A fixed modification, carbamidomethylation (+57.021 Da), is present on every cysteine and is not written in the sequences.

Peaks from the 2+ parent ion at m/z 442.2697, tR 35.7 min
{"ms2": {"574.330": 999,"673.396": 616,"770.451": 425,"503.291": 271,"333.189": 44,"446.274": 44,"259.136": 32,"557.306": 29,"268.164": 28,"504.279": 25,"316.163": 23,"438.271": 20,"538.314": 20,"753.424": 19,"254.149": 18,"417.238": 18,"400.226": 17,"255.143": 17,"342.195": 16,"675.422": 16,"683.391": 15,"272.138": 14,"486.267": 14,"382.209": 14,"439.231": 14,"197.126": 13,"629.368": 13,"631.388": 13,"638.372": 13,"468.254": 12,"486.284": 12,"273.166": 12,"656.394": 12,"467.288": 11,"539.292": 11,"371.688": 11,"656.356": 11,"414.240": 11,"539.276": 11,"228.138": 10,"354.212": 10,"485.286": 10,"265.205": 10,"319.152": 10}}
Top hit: LPVAGLGTR (prob. 0.99)
PTMs: none | Calculated monoisotopic mass: 882.5287 Da | Precursor error: -4.4 ppm | Intensity explained: 86% | Organism: Caulobacter vibrioides | Residues the ladder does not order: G7-R9
Annotated peaks: y2-17 (259.136) | PVA internal (268.164) | y3-17 (316.163) | y3 (333.189) | b5 (438.271) | y4 (446.274) | y5-18 (485.286) | y5-17 (486.267) | y5 (503.291) | y6-17 (557.306) | y6 (574.330) | y7 (673.396) | y8-17 (753.424) | y8 (770.451)

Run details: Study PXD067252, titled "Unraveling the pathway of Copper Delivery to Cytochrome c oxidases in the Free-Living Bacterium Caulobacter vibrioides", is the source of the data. Species sampled: Caulobacter vibrioides NA1000. The study examines how Caulobacter vibrioides delivers copper to its aa3-type and cbb3-type cytochrome c oxidases, including the roles of the FixI ATPase, the PccA chaperone, CtaG and the outer membrane receptor TccA. Label-free proteomics compared whole-cell proteomes of wild type and Cu-trafficking or oxidase mutants, and of cells grown aerobically or microaerobically in PYE medium. Recorded for this sample: strain: NA1000; material: whole cells. Proteolytic enzyme: trypsin. Acquisition instrument: timsTOF Pro.